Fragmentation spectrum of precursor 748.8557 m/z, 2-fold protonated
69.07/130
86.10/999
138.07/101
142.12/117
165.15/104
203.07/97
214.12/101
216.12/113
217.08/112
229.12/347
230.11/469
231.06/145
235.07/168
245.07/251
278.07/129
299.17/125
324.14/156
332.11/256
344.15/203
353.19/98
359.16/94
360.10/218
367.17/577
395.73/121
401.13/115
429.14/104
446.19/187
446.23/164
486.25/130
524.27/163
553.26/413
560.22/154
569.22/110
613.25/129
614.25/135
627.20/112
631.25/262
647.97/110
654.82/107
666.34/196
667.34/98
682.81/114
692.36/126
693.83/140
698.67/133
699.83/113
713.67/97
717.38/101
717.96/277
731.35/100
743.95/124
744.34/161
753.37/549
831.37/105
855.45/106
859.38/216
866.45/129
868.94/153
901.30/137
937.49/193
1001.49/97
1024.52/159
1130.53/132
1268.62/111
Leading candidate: IDDESALSLWHPN (confidence 99%)
Formula: C66H97N17O23 | Monoisotopic mass: 1495.6943 Da | Error: +1.7 ppm | Matched intensity: 54% | Bond coverage: 10 of 12 | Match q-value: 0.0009 | Cleavage: one end was not made by the enzyme
Marked peaks: immonium L/I at 86.10 | int. DD-28 at 203.07 | int. ES at 217.08 | b2 at 229.12 | y2 at 230.11 | int. DD at 231.06 | int. DE at 245.07 | int. WH at 324.14 | b3 at 344.15 | int. DDE at 360.10 | y3 at 367.17 | y4 at 553.26 | b5 at 560.22 | b6-18 at 613.25 | b6 at 631.25 | y5 at 666.34 | b7 at 744.34 | y6 at 753.37 | b8 at 831.37 | y7 at 866.45 | y8 at 937.49 | y9 at 1024.52 | b10 at 1130.53

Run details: The sample comes from Morus alba. Digested with trypsin. The instrument was 6550 iFunnel Q-TOF LC/MS, and the fragmentation method was CID.